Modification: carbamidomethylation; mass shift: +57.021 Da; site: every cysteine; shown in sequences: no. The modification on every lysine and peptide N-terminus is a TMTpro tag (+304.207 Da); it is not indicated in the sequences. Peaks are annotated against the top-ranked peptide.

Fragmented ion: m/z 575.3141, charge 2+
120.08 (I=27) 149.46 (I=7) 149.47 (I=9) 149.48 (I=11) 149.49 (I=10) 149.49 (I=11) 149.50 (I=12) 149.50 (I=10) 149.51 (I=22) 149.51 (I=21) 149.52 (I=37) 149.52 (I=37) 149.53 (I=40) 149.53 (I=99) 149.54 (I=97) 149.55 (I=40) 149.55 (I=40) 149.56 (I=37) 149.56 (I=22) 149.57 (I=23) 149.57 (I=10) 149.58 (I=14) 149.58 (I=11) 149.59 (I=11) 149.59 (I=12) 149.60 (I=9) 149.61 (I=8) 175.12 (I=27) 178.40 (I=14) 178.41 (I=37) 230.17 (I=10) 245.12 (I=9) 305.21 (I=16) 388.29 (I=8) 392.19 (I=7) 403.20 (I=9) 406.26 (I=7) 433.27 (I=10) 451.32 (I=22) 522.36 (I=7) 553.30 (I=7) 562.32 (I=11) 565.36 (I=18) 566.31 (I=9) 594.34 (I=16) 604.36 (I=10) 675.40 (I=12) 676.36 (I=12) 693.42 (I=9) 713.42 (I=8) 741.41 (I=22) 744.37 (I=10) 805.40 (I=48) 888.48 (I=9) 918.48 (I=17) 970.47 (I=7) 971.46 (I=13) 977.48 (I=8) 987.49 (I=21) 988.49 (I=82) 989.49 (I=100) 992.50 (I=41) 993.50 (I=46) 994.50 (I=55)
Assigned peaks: 175.12 y1, 744.37 y6, 406.26 b1, 594.34 b3, 741.41 b4, 888.48 b5, 245.12 y2-NH3, 392.19 y3-NH3, 713.42 a4, 566.31 prec-H2O++, 120.08 immonium F, 305.21 tag ion
Call: TTSFFSR - 0.90
Precursor error: -1.2 ppm | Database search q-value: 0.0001 | Protein match: FERM domain-containing protein 8 (FRMD8, Q9BZ67) | Organism: Homo sapiens | Order taken from the database: T2-S3
Another precursor seems to contribute: QENELLQNK (3+, m/z 575.33): 451.32 y1, 562.32 b2, 565.36 y2, 676.36 b3, 693.42 y3, 805.40 b4, 918.48 b5

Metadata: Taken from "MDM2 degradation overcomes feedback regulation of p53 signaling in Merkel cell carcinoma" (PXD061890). Sample species: Homo sapiens. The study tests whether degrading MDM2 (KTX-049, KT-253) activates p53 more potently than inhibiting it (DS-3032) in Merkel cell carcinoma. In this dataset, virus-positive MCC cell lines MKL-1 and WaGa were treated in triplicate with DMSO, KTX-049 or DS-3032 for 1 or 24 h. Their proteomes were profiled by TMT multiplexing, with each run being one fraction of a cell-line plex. Proteins were cut into peptides with trypsin. Fragmentation: HCD; instrument: Orbitrap Fusion Lumos.